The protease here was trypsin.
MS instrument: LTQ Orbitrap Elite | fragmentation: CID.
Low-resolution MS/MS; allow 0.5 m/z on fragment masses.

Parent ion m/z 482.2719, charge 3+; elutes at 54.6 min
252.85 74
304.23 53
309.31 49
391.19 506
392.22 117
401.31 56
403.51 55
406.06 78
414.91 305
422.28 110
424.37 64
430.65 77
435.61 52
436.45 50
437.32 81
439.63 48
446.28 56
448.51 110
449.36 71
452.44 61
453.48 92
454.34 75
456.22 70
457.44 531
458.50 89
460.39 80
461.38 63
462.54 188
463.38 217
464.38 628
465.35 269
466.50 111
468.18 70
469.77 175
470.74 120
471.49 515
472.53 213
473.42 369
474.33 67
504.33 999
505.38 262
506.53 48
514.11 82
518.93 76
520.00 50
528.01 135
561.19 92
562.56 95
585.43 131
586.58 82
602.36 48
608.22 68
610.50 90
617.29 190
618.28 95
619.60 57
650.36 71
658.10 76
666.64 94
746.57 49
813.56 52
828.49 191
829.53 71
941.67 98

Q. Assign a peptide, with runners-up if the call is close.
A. IKETLNEILSER - 99%

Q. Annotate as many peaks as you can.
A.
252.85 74 ?
304.23 53 y2
309.31 49 y5^2
391.19 506 y3
392.22 117 y3 13C
401.31 56 ?
403.51 55 ?
406.06 78 ?
414.91 305 b7^2
422.28 110 ?
424.37 64 ?
430.65 77 ?
435.61 52 ?
436.45 50 ?
437.32 81 ?
439.63 48 ?
446.28 56 ?
448.51 110 ?
449.36 71 ?
452.44 61 ?
453.48 92 ?
454.34 75 ?
456.22 70 ?
457.44 531 ?
458.50 89 ?
460.39 80 ?
461.38 63 ?
462.54 188 b8-18^2
463.38 217 ?
464.38 628 ?
465.35 269 ?
466.50 111 ?
468.18 70 ?
469.77 175 ?
470.74 120 ?
471.49 515 b8^2
472.53 213 ?
473.42 369 ?
474.33 67 ?
504.33 999 y4
505.38 262 y4 13C
506.53 48 ?
514.11 82 ?
518.93 76 ?
520.00 50 ?
528.01 135 b9^2
561.19 92 ?
562.56 95 b10-18^2
585.43 131 b5
586.58 82 ?
602.36 48 y10^2
608.22 68 ?
610.50 90 ?
617.29 190 y5
618.28 95 y5 13C
619.60 57 ?
650.36 71 ?
658.10 76 ?
666.64 94 y11^2
746.57 49 y6
813.56 52 ?
828.49 191 b7
829.53 71 b7 13C
941.67 98 b8